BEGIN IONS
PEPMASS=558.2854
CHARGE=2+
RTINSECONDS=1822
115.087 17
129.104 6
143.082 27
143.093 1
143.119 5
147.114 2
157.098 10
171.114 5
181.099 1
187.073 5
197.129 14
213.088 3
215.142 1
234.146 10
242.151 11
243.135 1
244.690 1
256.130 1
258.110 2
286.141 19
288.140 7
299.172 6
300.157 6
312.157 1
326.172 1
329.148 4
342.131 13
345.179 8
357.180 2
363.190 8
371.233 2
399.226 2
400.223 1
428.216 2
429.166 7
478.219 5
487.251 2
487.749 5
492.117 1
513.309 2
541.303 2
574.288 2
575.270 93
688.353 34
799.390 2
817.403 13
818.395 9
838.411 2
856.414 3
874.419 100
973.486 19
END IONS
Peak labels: a2 = 115.087; y1-H2O = 129.104; b2 = 143.082; internal-AV-CO = 143.119; y1 = 147.114; internal-VG = 157.098; internal-AV = 171.114; internal-GE = 187.073; internal-PD = 213.088; internal-EL-CO = 215.142; y2 = 234.146; b3 = 242.151; internal-EL = 243.135; internal-VGE = 286.141; y5^2 = 288.140; b4 = 299.172; internal-GEL = 300.157; internal-LPD = 326.172; internal-PDQ[+0.9840] = 342.131; y3-H2O = 345.179; internal-AVGE = 357.180; y3 = 363.190; internal-VGEL = 399.226; a5 = 400.223; b5 = 428.216; internal-PDQ[+0.9840]S = 429.166; y4 = 478.219; y9^2 = 487.251; a6 = 513.309; b6 = 541.303; y5 = 575.270; y6 = 688.353; y7-H2O = 799.390; y7 = 817.403; y8-H2O = 856.414; y8 = 874.419; y9 = 973.486
Top hit: AAVGELPDQ[+0.9840]SK (confidence 99%)
Theoretical neutral mass: 1114.5506 Da
Error: +5.0 ppm
Share of listed intensity explained: 91%
Cleavages seen: 9 of 10
Protein: C-type lectin domain family 4 member M (CLEC4M, Q9H2X3)
Taxon: Homo sapiens
Measured neutral mass: 1114.556 Da
Residues the ladder does not order: none

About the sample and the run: The sample material stems from Homo sapiens. Digestion of the proteins employed trypsin. Fragmented by HCD.